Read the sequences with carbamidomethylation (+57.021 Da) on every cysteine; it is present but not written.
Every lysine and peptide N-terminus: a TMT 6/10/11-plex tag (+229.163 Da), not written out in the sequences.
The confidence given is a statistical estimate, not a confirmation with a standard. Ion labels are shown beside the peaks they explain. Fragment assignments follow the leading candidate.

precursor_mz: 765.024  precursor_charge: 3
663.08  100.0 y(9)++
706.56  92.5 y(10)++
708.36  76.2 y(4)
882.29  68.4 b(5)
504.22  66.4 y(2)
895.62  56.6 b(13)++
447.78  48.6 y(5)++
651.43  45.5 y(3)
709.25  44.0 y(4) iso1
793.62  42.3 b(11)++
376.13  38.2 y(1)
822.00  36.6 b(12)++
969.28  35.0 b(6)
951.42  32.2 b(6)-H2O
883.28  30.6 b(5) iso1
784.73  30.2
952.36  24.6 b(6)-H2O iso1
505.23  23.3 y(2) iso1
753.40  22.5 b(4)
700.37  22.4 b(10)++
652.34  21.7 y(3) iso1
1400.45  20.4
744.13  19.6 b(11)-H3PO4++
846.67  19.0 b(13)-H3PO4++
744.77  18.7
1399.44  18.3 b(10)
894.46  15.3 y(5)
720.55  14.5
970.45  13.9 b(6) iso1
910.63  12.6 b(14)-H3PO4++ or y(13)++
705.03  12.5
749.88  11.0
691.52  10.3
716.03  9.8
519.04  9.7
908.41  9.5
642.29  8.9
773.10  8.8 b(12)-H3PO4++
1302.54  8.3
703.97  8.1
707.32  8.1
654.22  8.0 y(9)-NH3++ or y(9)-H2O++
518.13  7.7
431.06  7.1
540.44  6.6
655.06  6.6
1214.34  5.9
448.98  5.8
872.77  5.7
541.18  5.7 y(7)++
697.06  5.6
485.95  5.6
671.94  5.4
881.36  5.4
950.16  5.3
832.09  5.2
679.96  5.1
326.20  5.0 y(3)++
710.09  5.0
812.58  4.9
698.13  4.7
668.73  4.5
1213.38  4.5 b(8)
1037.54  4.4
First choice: NES[Phospho]LESPM[Oxidation]GEWGFQK
Probability correct: 99%
Formula: C92[13C]8H152N21[15N]2O34PS
Share of listed intensity explained: 79%
Bond coverage: 9 of 14
Protein's organism: Homo sapiens
Residues the ladder does not order: N1-L4, P7-M8, G9-E10

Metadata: Organism(s): Homo sapiens. Experimental condition: material: liver biopsy; clinical group: chronic hepatitis C virus infection; treatment: before and after direct-acting antiviral therapy mixed in TMT plex. Spectra from Orbitrap Fusion. Low-resolution MS/MS; allow 0.5 m/z on fragment masses.